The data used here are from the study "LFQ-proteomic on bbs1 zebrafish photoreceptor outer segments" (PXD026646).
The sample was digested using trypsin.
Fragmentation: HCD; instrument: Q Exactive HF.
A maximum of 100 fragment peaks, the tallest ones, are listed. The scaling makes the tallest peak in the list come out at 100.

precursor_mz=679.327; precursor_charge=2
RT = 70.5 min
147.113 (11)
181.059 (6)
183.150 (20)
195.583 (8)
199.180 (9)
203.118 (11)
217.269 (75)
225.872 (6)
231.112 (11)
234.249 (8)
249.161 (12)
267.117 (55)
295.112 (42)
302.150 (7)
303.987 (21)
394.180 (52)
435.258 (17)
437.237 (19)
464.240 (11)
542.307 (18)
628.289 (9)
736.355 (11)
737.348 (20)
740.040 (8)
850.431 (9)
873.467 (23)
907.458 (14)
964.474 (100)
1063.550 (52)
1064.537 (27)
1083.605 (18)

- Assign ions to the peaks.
  147.11 y1 +K, 464.24 y4 +DTT, 737.35 y6 +SW, 850.43 y7 +L, 907.46 y8 +G, 964.47 y9 +G, 1063.55 y10 +V, 295.11 b2 +M[+15.9949]F, 394.18 b3 +V, 231.11 b2-CH4SO, 267.12 a2

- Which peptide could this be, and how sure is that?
  * M[+15.9949]FVGGLSWDTTK	99%

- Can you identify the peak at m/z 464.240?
  At m/z 464.240: y4, corresponding to the last 4 residues (DTTK), charge 1+.

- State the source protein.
  Heterogeneous nuclear ribonucleoprotein D0 (hnrnpd, A4QP67), residues 56 to 67.

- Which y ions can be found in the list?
  y1, y4, y6, y7, y8, y9 and y10.